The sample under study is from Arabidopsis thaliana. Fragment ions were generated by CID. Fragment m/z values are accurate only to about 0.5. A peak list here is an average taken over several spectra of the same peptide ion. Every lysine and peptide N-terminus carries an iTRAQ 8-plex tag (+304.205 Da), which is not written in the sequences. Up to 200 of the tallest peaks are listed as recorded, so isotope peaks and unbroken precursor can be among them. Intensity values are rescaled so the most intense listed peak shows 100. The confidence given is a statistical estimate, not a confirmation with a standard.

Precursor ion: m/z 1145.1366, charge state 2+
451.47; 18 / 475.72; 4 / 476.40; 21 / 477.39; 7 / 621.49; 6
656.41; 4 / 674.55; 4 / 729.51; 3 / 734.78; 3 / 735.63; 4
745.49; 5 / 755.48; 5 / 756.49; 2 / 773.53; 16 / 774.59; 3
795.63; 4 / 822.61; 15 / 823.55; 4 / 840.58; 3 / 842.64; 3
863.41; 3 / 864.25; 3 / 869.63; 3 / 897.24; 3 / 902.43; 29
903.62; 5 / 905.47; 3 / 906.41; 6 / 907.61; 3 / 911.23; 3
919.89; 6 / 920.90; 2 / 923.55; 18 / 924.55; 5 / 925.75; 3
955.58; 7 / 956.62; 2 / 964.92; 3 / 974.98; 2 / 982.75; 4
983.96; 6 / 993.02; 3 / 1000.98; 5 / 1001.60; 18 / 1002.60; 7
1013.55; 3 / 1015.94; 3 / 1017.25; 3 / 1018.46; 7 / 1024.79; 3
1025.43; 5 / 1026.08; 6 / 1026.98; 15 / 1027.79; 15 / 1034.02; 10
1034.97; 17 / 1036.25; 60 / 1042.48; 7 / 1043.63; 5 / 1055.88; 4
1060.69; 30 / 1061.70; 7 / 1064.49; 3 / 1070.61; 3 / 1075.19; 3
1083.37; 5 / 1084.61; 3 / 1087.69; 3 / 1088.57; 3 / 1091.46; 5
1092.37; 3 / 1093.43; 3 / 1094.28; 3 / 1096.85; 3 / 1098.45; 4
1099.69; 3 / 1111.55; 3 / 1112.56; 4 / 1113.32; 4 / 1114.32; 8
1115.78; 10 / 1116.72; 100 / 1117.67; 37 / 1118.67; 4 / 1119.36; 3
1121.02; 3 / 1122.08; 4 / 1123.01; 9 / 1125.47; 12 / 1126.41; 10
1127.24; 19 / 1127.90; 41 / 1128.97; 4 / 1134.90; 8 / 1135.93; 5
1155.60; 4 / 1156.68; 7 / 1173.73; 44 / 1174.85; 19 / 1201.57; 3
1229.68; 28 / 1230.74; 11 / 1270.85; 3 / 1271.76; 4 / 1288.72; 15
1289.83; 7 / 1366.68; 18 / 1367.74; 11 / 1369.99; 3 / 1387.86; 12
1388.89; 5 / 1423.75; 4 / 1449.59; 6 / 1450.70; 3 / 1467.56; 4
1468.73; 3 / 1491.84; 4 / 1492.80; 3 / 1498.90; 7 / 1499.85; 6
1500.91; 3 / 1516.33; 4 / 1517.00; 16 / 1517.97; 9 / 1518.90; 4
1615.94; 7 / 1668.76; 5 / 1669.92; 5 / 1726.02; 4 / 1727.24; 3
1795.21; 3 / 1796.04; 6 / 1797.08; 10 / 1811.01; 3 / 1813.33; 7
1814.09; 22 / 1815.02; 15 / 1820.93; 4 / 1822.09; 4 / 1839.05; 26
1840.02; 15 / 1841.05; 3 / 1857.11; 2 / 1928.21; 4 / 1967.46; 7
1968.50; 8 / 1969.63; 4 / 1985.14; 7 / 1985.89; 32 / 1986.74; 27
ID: GNPTVEVDIHTSNGIK (99%)
Mods: only the fixed ones | Monoisotopic mass: 2288.2586 Da | Explained intensity: 52% | Species: Arabidopsis thaliana | Residues the ladder does not order: P3-T4
Assigned peaks: 451.47: y1, 476.40: b2, 477.39: b2 13C, 621.49: y3, 656.41: b4-H2O, 674.55: b4, 735.63: y4, 745.49: a5, 755.48: b5-H2O, 773.53: b5, 774.59: b5 13C, 822.61: y5, 823.55: y5 13C, 902.43: b6, 903.62: b6 13C, 923.55: y6, 924.55: y6 13C, 1001.60: b7, 1002.60: b7 13C, 1060.69: y7, 1061.70: y7 13C, 1116.72: b8, 1117.67: b8 13C, 1173.73: y8, 1174.85: y8 13C, 1229.68: b9, 1230.74: b9 13C, 1270.85: y9-H2O, 1271.76: y9-NH3, 1288.72: y9, 1289.83: y9 13C, 1366.68: b10, 1367.74: b10 13C, 1387.86: y10, 1388.89: y10 13C, 1498.90: y11-H2O, 1517.00: y11, 1517.97: y11 13C, 1615.94: y12, 1726.02: b14, 1796.04: y14-H2O, 1797.08: y14-NH3, 1814.09: y14, 1815.02: y14 13C, 1820.93: b15-H2O, 1839.05: b15, 1840.02: b15 13C, 1928.21: y15